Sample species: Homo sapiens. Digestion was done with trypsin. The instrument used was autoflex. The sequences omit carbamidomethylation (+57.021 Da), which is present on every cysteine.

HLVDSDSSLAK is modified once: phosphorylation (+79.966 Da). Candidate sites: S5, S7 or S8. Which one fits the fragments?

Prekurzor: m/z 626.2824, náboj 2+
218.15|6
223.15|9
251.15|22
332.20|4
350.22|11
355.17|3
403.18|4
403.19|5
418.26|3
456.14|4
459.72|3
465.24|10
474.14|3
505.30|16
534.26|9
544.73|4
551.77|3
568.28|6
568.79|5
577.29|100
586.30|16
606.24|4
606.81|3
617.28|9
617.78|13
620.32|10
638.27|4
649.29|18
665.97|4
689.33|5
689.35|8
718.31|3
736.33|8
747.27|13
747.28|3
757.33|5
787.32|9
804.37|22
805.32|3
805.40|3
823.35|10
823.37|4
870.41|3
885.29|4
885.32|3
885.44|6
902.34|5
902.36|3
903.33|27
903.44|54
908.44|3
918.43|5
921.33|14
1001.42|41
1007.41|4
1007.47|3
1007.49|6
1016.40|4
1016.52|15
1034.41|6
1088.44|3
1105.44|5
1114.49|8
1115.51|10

HLVDS[Phospho]DSSLAK, modified at S5. The ion evidence from y5 at 505.30, y6 at 620.32 and b6 at 747.27 matches a modified S5 and not a modification on S7. y5 at 505.30, y6 at 620.32 and b6 at 747.27 can be matched with the modification on S5, but not with it on S8.

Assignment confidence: 0.99
Peak assignments: 218.15 -> y2 | 223.15 -> a2 | 251.15 -> b2 | 332.20 -> b3-H2O | 350.22 -> b3 | 403.18 -> DSSL internal | 418.26 -> y4 | 465.24 -> b4 | 505.30 -> y5 | 534.26 -> b5-H3PO4 | 577.29 -> parent-H3PO4^2+ | 617.28 -> parent-H2O^2+ | 617.78 -> parent-NH3^2+ | 620.32 -> y6 | 649.29 -> b6-H3PO4 | 689.35 -> y7-H3PO4 | 736.33 -> b7-H3PO4 | 747.27 -> b6 | 787.32 -> y7 | 804.37 -> y8-H3PO4 | 823.37 -> b8-H3PO4 | 885.32 -> y8-NH3 | 902.34 -> y8 | 903.33 -> b8-H2O | 903.44 -> y9-H3PO4 | 921.33 -> b8 | 1001.42 -> y9 | 1007.49 -> b10-H3PO4 | 1016.40 -> b9-H2O | 1016.52 -> y10-H3PO4 | 1034.41 -> b9 | 1105.44 -> b10 | 1114.49 -> y10